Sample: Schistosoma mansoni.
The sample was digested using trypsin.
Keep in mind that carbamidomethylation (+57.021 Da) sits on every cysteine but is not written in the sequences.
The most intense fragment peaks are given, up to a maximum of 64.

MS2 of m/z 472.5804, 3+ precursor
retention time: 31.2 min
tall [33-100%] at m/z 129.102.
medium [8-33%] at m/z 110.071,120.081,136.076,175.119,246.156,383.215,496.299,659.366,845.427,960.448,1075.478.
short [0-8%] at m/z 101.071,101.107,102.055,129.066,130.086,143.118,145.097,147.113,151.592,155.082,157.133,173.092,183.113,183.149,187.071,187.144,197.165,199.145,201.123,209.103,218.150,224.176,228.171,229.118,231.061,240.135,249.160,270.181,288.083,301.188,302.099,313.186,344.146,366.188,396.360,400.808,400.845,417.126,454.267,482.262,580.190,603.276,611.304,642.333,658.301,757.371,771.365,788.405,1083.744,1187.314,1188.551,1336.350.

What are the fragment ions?
y1 +R = 175.119 | y2 +A = 246.156 | y3 +H = 383.215 | y4 +I = 496.299 | y5 +Y = 659.366 | y6 +E = 788.405 | y7 +G = 845.427 | y8 +N(deam) = 960.448 | y9 +D = 1075.478 | b2 +VK = 228.171 | b7 = 757.371 | y3-17 = 366.188 | y5-17 = 642.333 | b6-17 = 611.304 | int GE = 187.071 | int LD-28 = 201.123 | int HA = 209.103 | int LD = 229.118 | int DN(deam) = 231.061 | int DN(deam)G = 288.083 | int N(deam)GE = 302.099 | int LDN(deam) = 344.146 | int DN(deam)GE = 417.126 | immonium K = 101.107 | immonium E = 102.055 | immonium H = 110.071 | immonium Y = 136.076

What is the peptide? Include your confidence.
VKLDN(deam)GEYIHAR (prob. 98%)

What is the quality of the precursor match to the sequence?
m/z calculated: 472.5808. Resulting error: -0.8 ppm.

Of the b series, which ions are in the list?
b2 and b7.

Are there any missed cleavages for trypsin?
The peptide has 1, after K2.

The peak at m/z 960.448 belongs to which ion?
The peak at m/z 960.448 is y8: the last 8 residues (NGEYIHAR), charge 1+.